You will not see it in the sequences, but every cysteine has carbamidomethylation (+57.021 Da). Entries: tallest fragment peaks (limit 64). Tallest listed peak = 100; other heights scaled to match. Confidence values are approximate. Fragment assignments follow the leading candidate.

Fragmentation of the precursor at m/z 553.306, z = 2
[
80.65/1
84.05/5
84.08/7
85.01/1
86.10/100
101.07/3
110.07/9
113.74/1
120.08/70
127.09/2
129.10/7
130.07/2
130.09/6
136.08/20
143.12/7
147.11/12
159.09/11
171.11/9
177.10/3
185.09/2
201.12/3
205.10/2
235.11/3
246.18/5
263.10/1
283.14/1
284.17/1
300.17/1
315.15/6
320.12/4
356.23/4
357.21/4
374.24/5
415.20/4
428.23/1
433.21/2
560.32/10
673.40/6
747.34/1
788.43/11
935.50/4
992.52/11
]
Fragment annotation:
| m/z | ion |
|---|---|
| 86.10 | imm L/I |
| 120.08 | imm F |
| 147.11 | y(1) |
| 788.43 | y(6) |
| 159.09 | imm W |
| 992.52 | y(8) |
| 560.32 | y(4) |
| 171.11 | b(2) |
| 143.12 | a(2) |
| 129.10 | y(1)-18 |
| 84.08 | imm K-17 |
| 673.40 | y(5) |
| 130.09 | y(1)-17 |
| 315.15 | int WQ |
| 374.24 | y(3) |
| 246.18 | y(2) |
| 84.05 | imm Q-17 |
| 320.12 | int GFD |
| 415.20 | b(4)-18 |
| 357.21 | y(3)-17 |
| 935.50 | y(7) |
| 356.23 | y(3)-18 |
| 177.10 | int GF-28 |
| 235.11 | int FD-28 |
| 101.07 | imm Q |
| 205.10 | int GF |
| 433.21 | b(4) |
| 263.10 | int FD |
| 428.23 | int LWQ |
| 300.17 | b(3)-18 |
Candidate peptides:
1. LGFDLWQVK | 80%
2. IGFDLWQVK | 15%

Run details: The protease used was trypsin. Measurements were performed with Q Exactive as the instrument.